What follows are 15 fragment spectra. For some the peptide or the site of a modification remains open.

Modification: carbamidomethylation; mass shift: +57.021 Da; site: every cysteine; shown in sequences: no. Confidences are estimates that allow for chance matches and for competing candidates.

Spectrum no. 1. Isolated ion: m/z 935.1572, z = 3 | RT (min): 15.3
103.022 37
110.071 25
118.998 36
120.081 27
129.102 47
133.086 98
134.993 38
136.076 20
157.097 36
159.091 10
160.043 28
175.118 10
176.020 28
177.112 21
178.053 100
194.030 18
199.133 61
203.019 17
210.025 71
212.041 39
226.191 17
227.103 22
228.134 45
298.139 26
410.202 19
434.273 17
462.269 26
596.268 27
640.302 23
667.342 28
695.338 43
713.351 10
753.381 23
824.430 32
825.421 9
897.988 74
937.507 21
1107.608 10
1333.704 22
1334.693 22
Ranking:
1. [Carbamyl]-LASPPSQGEVPPGPLPEAVLALYNSTR | 90%
Monoisotopic mass: 2802.4552 Da; Explained intensity: 36%; Protein: Transforming growth factor beta-1 proprotein (TGFB1, P01137); Residues: 59-85; Order taken from the database: S3-V10, P11-L15, P16-E17, A18-V19, Y23-T26
Matched peaks:
m/z 897.988: y17++
m/z 129.102: a1
m/z 228.134: b2
m/z 157.097: b1
m/z 824.430: y7
m/z 596.268: internal PPSQGE
m/z 298.139: internal PEA
m/z 462.269: internal PPGPL
m/z 753.381: y6
m/z 640.302: y5
m/z 1333.704: y12
m/z 937.507: y8
m/z 136.076: imm. Y
m/z 410.202: internal PPSQ
m/z 175.118: y1
m/z 1107.608: y10

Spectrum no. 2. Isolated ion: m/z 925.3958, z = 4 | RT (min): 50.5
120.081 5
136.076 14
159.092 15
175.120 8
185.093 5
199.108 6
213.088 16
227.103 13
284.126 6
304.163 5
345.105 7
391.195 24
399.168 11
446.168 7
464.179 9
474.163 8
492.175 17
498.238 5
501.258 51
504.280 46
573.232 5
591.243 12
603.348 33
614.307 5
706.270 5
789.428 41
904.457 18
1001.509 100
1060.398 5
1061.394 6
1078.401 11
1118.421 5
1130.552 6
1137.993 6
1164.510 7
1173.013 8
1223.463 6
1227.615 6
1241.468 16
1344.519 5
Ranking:
1. N[Deamidated]GDGFVDQDEYIADMFSHEENGPEPDWVLSER | 99%
Monoisotopic mass: 3697.5427 Da; Explained intensity: 95%; Protein: Reticulocalbin-1 (RCN1, Q15293); Residues: 218-249; Order taken from the database: N1-G4, Q8-E10, A13-G22
Matched peaks:
m/z 1001.509: y8
m/z 501.258: y8++
m/z 504.280: y4
m/z 789.428: y6
m/z 603.348: y5
m/z 391.195: y3
m/z 904.457: y7
m/z 492.175: b5
m/z 213.088: internal PD
m/z 1241.468: b11
m/z 159.092: imm. W
m/z 136.076: imm. Y
m/z 227.103: internal PE
m/z 591.243: b6
m/z 1078.401: b10
m/z 399.168: internal PDW
m/z 464.179: a5
m/z 1173.013: y20++
m/z 474.163: b5-H2O
m/z 175.120: y1
m/z 1164.510: y20-NH3++
m/z 345.105: b4
m/z 1227.615: y10
m/z 284.126: internal GPE
m/z 199.108: internal PE-CO
m/z 1223.463: b11-H2O
m/z 1130.552: y9
m/z 304.163: y2
m/z 120.081: imm. F
m/z 614.307: y10++
m/z 185.093: internal PD-CO
m/z 706.270: b7
m/z 573.232: b6-H2O
m/z 1060.398: b10-H2O
m/z 498.238: internal PDWV

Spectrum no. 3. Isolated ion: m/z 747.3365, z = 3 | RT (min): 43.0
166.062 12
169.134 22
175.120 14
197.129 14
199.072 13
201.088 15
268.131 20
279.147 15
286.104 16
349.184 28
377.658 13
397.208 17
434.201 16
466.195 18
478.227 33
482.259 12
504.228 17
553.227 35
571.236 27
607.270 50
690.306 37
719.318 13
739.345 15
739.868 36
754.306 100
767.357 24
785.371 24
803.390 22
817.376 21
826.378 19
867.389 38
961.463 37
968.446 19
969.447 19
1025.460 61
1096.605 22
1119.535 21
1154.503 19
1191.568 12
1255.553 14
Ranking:
1. ESSPTSPVAETEGTIM[Oxidation]EESSR | 99%
Monoisotopic mass: 2238.9798 Da; Explained intensity: 79%; Protein: E3 ubiquitin-protein ligase UBR2 (UBR2, Q8IWV8); Residues: 1004-1024; Order taken from the database: E1-S6, P7-V8, A9-E10
Matched peaks:
m/z 754.306: y6
m/z 1025.460: y9
m/z 607.270: y5
m/z 867.389: y7
m/z 690.306: y6-CH4SO
m/z 961.463: y9-CH4SO
m/z 478.227: y4
m/z 349.184: y3
m/z 571.236: b6-H2O
m/z 785.371: b8
m/z 767.357: b8-H2O
m/z 169.134: internal PV-CO
m/z 803.390: y7-CH4SO
m/z 817.376: y15-H2O++
m/z 826.378: y15++
m/z 969.447: y8 iso1
m/z 968.446: y8
m/z 1154.503: y10
m/z 397.208: internal PVAE
m/z 504.228: y9-H2O++
m/z 434.201: y7++
m/z 286.104: b3-H2O
m/z 201.088: internal AE
m/z 175.120: y1
m/z 197.129: internal PV
m/z 1255.553: y11
m/z 199.072: b2-H2O
m/z 377.658: y6++
m/z 719.318: y13-H2O++
m/z 482.259: internal PTSPV

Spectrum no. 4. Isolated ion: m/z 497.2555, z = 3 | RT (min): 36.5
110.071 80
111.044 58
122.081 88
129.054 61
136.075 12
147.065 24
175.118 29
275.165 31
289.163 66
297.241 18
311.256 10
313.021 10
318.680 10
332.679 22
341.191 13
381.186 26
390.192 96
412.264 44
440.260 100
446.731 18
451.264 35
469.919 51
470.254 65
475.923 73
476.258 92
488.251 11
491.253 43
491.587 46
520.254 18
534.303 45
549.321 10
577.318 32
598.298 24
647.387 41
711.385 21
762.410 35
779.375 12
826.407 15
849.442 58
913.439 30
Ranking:
1. RPSVHSDLM[Oxidation]YIR | 99%
Monoisotopic mass: 1488.7507 Da; Explained intensity: 72%; Protein: Dexamethasone-induced Ras-related protein 1 (RASD1, Q9Y272); Residues: 252-263; Order taken from the database: R1-S3, Y10-I11
Matched peaks:
m/z 440.260: b4
m/z 390.192: b7++
m/z 476.258: parent-CH4SO+++ iso1
m/z 110.071: imm. H
m/z 475.923: parent-CH4SO+++
m/z 289.163: b5++
m/z 849.442: y7-CH4SO
m/z 491.587: parent-H2O+++ iso1
m/z 534.303: y4-CH4SO
m/z 412.264: a4
m/z 491.253: parent-H2O+++
m/z 647.387: y5-CH4SO
m/z 451.264: y3
m/z 762.410: y6-CH4SO
m/z 577.318: b5
m/z 913.439: y7
m/z 175.118: y1
m/z 381.186: b7-H2O++
m/z 598.298: y4
m/z 332.679: b6++
m/z 711.385: y5
m/z 520.254: b9++
m/z 446.731: b8++
m/z 826.407: y6
m/z 341.191: b3
m/z 779.375: b7
m/z 136.075: imm. Y
m/z 549.321: a5

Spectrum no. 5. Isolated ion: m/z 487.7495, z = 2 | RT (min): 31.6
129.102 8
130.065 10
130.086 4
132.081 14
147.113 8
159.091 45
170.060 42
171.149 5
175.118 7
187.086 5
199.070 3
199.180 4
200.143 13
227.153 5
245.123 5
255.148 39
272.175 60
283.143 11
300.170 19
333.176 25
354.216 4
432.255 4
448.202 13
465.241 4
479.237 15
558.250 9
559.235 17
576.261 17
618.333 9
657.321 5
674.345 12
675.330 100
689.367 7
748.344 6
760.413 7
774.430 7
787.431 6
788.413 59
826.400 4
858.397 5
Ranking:
1. WLVQN[Deamidated]GEK | 99%
Monoisotopic mass: 973.4869 Da; Explained intensity: 63%; Protein: Tetratricopeptide repeat protein 23-like (TTC23L, Q6PF05); Residues: 351-358; Order taken from the database: G6-E7
Matched peaks:
m/z 675.330: y6
m/z 272.175: a2
m/z 788.413: y7
m/z 159.091: imm. W
m/z 333.176: y3
m/z 300.170: b2
m/z 559.235: y5-NH3
m/z 576.261: y5
m/z 479.237: parent-NH3++
m/z 448.202: y4
m/z 558.250: y5-H2O
m/z 147.113: y1
m/z 129.102: y1-H2O
m/z 657.321: y6-H2O
m/z 130.086: y1-NH3

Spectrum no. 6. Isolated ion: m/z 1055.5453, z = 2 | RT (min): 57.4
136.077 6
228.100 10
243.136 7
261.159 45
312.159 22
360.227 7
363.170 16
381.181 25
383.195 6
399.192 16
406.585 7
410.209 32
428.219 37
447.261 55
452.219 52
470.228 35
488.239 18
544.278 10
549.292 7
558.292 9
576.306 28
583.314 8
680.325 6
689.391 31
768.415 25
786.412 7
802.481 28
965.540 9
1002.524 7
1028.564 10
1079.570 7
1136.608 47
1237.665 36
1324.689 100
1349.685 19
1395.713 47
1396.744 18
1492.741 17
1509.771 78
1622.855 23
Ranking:
1. [Acetyl]-SLSSAINASTGNYLLESVNK | 99%
Monoisotopic mass: 2109.0590 Da; Explained intensity: 70%; Protein: Plasminogen activator inhibitor 2 (SERPINB2, P05120); Residues: 109-128; Order taken from the database: S1-L2, S3-A5, G11-N12, N19-K20
Matched peaks:
m/z 1324.689: y12
m/z 1509.771: y14
m/z 447.261: y4
m/z 1395.713: y13
m/z 1136.608: y10
m/z 261.159: y2
m/z 1237.665: y11
m/z 470.228: b5-H2O
m/z 689.391: y6
m/z 802.481: y7
m/z 576.306: y5
m/z 1622.855: y15
m/z 312.159: b3-H2O
m/z 488.239: b5
m/z 1492.741: y14-NH3
m/z 399.192: b4-H2O
m/z 558.292: y5-H2O
m/z 965.540: y8
m/z 583.314: b6-H2O
m/z 360.227: y3
m/z 786.412: b8
m/z 243.136: b2
m/z 136.077: imm. Y

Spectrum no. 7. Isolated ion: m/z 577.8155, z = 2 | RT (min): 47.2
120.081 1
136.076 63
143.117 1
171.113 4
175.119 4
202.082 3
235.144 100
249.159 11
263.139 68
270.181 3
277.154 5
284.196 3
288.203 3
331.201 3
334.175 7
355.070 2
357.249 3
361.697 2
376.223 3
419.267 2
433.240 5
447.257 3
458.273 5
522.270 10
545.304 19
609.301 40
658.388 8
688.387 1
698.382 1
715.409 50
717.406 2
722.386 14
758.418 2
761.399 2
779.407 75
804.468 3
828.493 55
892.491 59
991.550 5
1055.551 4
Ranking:
1. VYLGLSSM[Oxidation]LR | 99%
Monoisotopic mass: 1153.6165 Da; Explained intensity: 96%; Protein: Solute carrier organic anion transporter family member 1B1 (SLCO1B1, Q9Y6L6); Residues: 624-633; Order taken from the database: S7-M8
Matched peaks:
m/z 235.144: a2
m/z 779.407: y7
m/z 263.139: b2
m/z 136.076: imm. Y
m/z 892.491: y8
m/z 828.493: y8-CH4SO
m/z 715.409: y7-CH4SO
m/z 609.301: y5
m/z 545.304: y5-CH4SO
m/z 722.386: y6
m/z 249.159: internal YL-CO
m/z 522.270: y4
m/z 658.388: y6-CH4SO
m/z 334.175: internal YLG
m/z 277.154: internal YL
m/z 991.550: y9-CH4SO
m/z 458.273: y4-CH4SO
m/z 433.240: b4
m/z 175.119: y1
m/z 171.113: internal LG
m/z 1055.551: y9
m/z 376.223: b3
m/z 447.257: internal YLGL
m/z 288.203: y2
m/z 284.196: internal LGL
m/z 761.399: y7-H2O
m/z 361.697: y6++
m/z 143.117: internal LG-CO

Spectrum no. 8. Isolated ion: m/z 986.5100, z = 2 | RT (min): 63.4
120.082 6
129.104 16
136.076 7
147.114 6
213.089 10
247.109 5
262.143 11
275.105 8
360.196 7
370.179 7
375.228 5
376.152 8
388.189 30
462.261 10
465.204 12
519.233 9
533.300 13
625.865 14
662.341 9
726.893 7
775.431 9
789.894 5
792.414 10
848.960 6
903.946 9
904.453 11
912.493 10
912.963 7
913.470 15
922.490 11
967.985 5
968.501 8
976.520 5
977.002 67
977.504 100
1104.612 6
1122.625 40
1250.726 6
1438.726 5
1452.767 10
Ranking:
1. QFLMSDKPLHLEASLDK | 90%
Monoisotopic mass: 1971.0135 Da; Explained intensity: 60%; Protein: Beta-arrestin-1 (ARRB1, P49407); Residues: 189-205; Order taken from the database: S5-D6, P8-L9
Matched peaks:
m/z 977.504: parent-H2O++
m/z 1122.625: y10
m/z 129.104: y1-H2O
m/z 913.470: b16++
m/z 625.865: y11++
m/z 533.300: y5
m/z 904.453: b16-H2O++
m/z 922.490: y16++
m/z 262.143: y2
m/z 462.261: y4
m/z 912.493: y8
m/z 792.414: y14++
m/z 1452.767: y13
m/z 775.431: y7
m/z 662.341: y6
m/z 726.893: y13++
m/z 848.960: y15++
m/z 1250.726: y11
m/z 147.114: y1
m/z 1104.612: y10-H2O
m/z 120.082: imm. F
m/z 375.228: y3

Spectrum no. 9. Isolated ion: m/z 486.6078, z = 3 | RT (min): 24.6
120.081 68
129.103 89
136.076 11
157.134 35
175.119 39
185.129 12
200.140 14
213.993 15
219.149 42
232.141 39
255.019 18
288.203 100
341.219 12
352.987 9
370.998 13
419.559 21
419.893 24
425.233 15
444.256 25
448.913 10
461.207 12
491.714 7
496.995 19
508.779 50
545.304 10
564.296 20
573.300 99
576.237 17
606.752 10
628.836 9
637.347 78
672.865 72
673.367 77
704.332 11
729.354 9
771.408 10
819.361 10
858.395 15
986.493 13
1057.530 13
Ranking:
1. LAKEEVSRQELR | 99%
Monoisotopic mass: 1456.7998 Da; Explained intensity: 58%; Protein: Transcriptional adapter 3 (TADA3, O75528); Residues: 370-381; Order taken from the database: V6-R8, Q9-E10
Matched peaks:
m/z 288.203: y2
m/z 573.300: y9++
m/z 637.347: y10++
m/z 673.367: y11++ iso1
m/z 672.865: y11++
m/z 508.779: y8++
m/z 175.119: y1
m/z 157.134: a2
m/z 444.256: y7++
m/z 564.296: y9-H2O++
m/z 425.233: y10+++
m/z 200.140: internal AK
m/z 185.129: b2
m/z 545.304: y4
m/z 448.913: y11+++
m/z 771.408: y6-NH3
m/z 628.836: y10-NH3++

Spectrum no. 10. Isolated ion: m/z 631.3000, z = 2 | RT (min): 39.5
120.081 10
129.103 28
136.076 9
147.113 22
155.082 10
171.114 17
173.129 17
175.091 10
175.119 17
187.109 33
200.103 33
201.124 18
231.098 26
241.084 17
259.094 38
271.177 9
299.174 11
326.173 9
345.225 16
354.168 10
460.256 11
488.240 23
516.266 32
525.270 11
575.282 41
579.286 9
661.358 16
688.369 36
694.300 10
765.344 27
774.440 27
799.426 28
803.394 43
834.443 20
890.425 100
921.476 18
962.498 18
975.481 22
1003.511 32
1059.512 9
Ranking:
1. EQ[Deamidated]ISDIDDAVR | 99%
Monoisotopic mass: 1260.5834 Da; Explained intensity: 49%; Protein: Activated RNA polymerase II transcriptional coactivator p15 (SUB1, P53999); Residues: 115-125; Order taken from the database: E1-Q2, A9-V10
Matched peaks:
m/z 890.425: y8
m/z 803.394: y7
m/z 575.282: y5
m/z 259.094: b2
m/z 688.369: y6
m/z 1003.511: y9
m/z 231.098: a2
m/z 201.124: internal IS
m/z 241.084: b2-H2O
m/z 173.129: internal IS-CO
m/z 175.119: y1
m/z 171.114: internal AV
m/z 345.225: y3
m/z 460.256: y4
m/z 354.168: b3-H2O

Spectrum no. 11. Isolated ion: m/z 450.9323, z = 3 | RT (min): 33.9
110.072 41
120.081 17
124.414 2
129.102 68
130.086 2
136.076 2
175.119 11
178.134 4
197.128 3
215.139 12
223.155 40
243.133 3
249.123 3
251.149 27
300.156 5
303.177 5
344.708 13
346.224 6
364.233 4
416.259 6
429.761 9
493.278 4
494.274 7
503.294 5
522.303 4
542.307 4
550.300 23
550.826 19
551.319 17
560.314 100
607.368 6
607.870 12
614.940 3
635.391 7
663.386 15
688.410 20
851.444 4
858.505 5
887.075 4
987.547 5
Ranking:
1. HIIEGLKGSLQR | 99%
Monoisotopic mass: 1349.7779 Da; Explained intensity: 74%; Protein: Voltage-gated potassium channel subunit beta-1 (KCNAB1, Q14722); Residues: 187-198; Order taken from the database: none
Matched peaks:
m/z 560.314: y5
m/z 110.072: imm. H
m/z 223.155: a2
m/z 251.149: b2
m/z 550.300: b5
m/z 688.410: y6
m/z 550.826: y10++
m/z 663.386: b6
m/z 344.708: y6++
m/z 215.139: internal IE-CO
m/z 175.119: y1
m/z 429.761: y8++
m/z 494.274: y9++
m/z 635.391: a6
m/z 346.224: b3-H2O
m/z 416.259: y3
m/z 607.368: y11++
m/z 858.505: y8
m/z 300.156: internal IEG
m/z 503.294: y4
m/z 303.177: y2
m/z 987.547: y9
m/z 364.233: b3
m/z 542.307: y5-H2O
m/z 522.303: a5
m/z 493.278: b4
m/z 243.133: internal IE

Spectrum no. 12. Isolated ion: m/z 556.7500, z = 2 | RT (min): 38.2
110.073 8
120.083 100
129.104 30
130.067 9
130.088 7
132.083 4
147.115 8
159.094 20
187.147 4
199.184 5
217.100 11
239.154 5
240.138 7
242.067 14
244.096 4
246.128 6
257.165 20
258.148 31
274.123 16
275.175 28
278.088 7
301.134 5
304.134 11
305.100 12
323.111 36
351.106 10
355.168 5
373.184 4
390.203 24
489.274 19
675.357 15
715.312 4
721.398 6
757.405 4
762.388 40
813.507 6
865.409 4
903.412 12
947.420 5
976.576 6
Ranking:
1. [Carbamyl]-FCSWVDQK | 99%
Monoisotopic mass: 1111.4757 Da; Explained intensity: 65%; Protein: Bisphosphoglycerate mutase (BPGM, P07738); Residues: 22-29; Order taken from the database: F1-C2
Matched peaks:
m/z 120.083: imm. F
m/z 762.388: y6
m/z 258.148: y2-NH3
m/z 129.104: y1-H2O
m/z 275.175: y2
m/z 390.203: y3
m/z 257.165: y2-H2O
m/z 159.094: imm. W
m/z 489.274: y4
m/z 274.123: internal SW
m/z 675.357: y5
m/z 147.115: y1
m/z 130.088: y1-NH3
m/z 246.128: internal SW-CO
m/z 373.184: y6-NH3++
m/z 244.096: internal DQ

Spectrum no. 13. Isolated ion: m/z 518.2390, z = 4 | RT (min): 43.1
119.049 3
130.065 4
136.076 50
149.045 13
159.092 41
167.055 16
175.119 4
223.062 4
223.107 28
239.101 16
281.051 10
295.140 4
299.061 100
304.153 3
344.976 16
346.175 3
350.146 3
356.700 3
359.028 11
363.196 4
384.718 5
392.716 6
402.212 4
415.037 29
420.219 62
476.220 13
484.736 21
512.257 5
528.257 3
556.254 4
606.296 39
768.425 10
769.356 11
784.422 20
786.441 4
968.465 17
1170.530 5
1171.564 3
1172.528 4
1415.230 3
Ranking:
1. AM[Oxidation]THVINQGMAMYWGTSR | 90%
Monoisotopic mass: 2068.9281 Da; Explained intensity: 47%; Order taken from the database: A1-V5, I6-G9, M10-A11, T16-S17
Matched peaks:
m/z 420.219: y4
m/z 136.076: imm. Y
m/z 159.092: imm. W
m/z 606.296: y5
m/z 484.736: b9++
m/z 968.465: b9
m/z 476.220: b9-NH3++
m/z 769.356: y6
m/z 1170.530: b11
m/z 556.254: b5
m/z 402.212: y4-H2O
m/z 175.119: y1
m/z 363.196: y3
m/z 295.140: y5-NH3++
m/z 346.175: y3-NH3
m/z 528.257: a5

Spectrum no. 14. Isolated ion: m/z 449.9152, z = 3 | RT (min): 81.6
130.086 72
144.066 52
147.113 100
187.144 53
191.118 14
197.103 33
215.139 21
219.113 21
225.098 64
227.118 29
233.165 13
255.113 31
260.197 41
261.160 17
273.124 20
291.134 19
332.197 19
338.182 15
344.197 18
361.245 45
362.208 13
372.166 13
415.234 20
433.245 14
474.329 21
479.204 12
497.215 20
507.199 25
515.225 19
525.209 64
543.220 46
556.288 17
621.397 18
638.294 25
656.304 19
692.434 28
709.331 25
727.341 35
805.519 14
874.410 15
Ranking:
1. [Acetyl]-EFSHIAFLTIK | 99%
Monoisotopic mass: 1346.7234 Da; Explained intensity: 85%; Protein: Lysosomal protective protein (CTSA, P10619); Residues: 443-453; Order taken from the database: E1-H4
Matched peaks:
m/z 147.113: y1
m/z 130.086: y1-NH3
m/z 525.209: b4-H2O
m/z 225.098: internal SH
m/z 187.144: internal LT-CO
m/z 144.066: a1
m/z 543.220: b4
m/z 361.245: y3
m/z 260.197: y2
m/z 727.341: b6
m/z 197.103: internal SH-CO
m/z 692.434: y6
m/z 638.294: b5-H2O
m/z 709.331: b6-H2O
m/z 215.139: internal LT
m/z 474.329: y4
m/z 219.113: internal AF
m/z 656.304: b5
m/z 332.197: internal IAF
m/z 291.134: a2
m/z 515.225: a4
m/z 621.397: y5
m/z 344.197: internal FLT-H2O
m/z 261.160: internal FL
m/z 874.410: b7
m/z 338.182: internal SHI
m/z 191.118: internal AF-CO
m/z 805.519: y7
m/z 433.245: internal AFLT
m/z 362.208: internal FLT
m/z 372.166: internal FSH
m/z 233.165: internal FL-CO

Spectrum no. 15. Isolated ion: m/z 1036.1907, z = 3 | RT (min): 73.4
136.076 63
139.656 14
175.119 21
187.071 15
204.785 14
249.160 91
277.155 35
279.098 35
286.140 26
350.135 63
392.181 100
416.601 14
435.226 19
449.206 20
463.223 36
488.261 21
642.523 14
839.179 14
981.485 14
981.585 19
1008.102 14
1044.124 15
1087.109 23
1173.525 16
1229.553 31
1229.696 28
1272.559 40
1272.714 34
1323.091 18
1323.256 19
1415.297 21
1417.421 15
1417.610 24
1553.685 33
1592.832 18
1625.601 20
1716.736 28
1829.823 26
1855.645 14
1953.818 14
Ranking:
1. IYDAVSGIDTQIIYHKDESENLLNQAR selected as M+1 | 60%
2. something unlisted | 40%
Matched peaks:
m/z 392.181: b3
m/z 249.160: a2
m/z 350.135: internal YDA
m/z 136.076: imm. Y
m/z 463.223: b4
m/z 277.155: b2
m/z 286.140: internal DAV
m/z 175.119: y1
m/z 488.261: y4
m/z 449.206: internal YDAV
m/z 435.226: a4

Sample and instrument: Origin (species): Homo sapiens. Cleavage enzyme: trypsin. Fragmentation mode: HCD.